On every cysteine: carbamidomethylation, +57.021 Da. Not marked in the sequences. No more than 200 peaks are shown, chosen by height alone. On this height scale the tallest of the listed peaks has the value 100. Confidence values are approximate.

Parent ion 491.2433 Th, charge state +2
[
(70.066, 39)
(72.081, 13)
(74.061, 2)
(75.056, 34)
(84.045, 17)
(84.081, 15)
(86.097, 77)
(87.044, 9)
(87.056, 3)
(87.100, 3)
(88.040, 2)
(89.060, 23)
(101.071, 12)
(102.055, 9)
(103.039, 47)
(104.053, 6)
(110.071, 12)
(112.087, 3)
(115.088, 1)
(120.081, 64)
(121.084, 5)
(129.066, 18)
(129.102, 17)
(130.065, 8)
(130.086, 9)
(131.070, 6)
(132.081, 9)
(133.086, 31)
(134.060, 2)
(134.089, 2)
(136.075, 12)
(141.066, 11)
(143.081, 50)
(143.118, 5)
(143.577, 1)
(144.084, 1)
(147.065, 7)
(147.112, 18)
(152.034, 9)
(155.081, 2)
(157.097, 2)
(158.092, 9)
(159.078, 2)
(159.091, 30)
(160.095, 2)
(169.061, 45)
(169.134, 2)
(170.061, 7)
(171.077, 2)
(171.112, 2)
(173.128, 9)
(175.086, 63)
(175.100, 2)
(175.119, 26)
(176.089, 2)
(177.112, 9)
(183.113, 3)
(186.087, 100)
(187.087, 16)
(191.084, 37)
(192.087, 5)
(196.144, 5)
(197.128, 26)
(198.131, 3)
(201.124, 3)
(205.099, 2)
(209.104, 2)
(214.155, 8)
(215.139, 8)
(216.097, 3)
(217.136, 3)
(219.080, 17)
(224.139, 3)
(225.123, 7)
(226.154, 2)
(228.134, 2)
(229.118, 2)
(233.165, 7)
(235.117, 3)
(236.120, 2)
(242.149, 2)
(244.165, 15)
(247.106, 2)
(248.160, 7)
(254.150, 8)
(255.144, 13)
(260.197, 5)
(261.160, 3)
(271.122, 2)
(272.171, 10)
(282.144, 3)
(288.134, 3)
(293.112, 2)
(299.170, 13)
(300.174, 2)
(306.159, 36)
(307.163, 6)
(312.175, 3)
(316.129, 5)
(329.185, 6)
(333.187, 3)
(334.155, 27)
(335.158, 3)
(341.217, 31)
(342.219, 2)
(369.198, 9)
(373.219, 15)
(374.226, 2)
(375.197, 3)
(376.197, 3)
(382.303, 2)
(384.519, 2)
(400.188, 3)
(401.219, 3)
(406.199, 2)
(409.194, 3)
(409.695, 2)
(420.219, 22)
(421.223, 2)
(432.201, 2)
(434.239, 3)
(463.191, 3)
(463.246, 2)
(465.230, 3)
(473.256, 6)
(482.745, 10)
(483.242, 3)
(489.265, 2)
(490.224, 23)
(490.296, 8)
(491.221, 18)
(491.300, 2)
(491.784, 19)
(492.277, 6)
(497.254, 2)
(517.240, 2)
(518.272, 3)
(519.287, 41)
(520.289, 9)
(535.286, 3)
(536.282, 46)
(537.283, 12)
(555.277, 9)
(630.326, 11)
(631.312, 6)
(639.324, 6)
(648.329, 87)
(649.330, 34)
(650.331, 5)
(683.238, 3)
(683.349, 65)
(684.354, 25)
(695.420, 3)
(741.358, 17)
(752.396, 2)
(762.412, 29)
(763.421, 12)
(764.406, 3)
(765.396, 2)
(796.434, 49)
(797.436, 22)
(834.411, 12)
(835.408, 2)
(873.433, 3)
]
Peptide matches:
1) FWEVSTGR, probability 99%
PTMs: none
Molecular formula: C45H64N12O13
Mass error: +0.5 ppm
Intensity explained: 24%
Bonds covered: 6 of 7
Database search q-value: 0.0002
Source protein: Ribosome biogenesis protein BOP1 homolog (NEZAVI_LOCUS8716, A0A9P0HCD5)
Species: Nezara viridula
Neutral mass: 980.472 Da
Order not shown by the fragments: T6-G7
Matched peaks: 175.119: y1 +R, 333.187: y3 +TG, 420.219: y4 +S, 519.287: y5 +V, 648.329: y6 +E, 834.411: y7 +W, 334.155: b2 +FW, 158.092: y1-17, 630.326: y6-18, 409.194: y7-17^2, 306.159: a2, 72.081: immonium V, 74.061: immonium T, 84.045: immonium E-18, 102.055: immonium E, 112.087: immonium R-17, 120.081: immonium F, 159.091: immonium W, 121.084: immonium F M+1, 160.095: immonium W M+1, 307.163: a2 M+1, 335.158: b2 M+1, 409.695: y7-17^2 M+1, 421.223: y4 M+1, 520.289: y5 M+1, 649.330: y6 M+1, 650.331: y6 M+2, 835.408: y7 M+1
Probable co-eluting peptide: GQLFYTPR/2 at m/z 491.26, with 186.087: b2, 272.171: y2, 299.170: b3, 373.219: y3, 536.282: y4, 683.349: y5, 796.434: y6

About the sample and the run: Source species: Nezara viridula. Sample details: material: salivary glands; sex and stage: mature female; extract: soluble protein extract, trypsin digest. Proteolysis was carried out with trypsin. Recorded on Q Exactive Plus.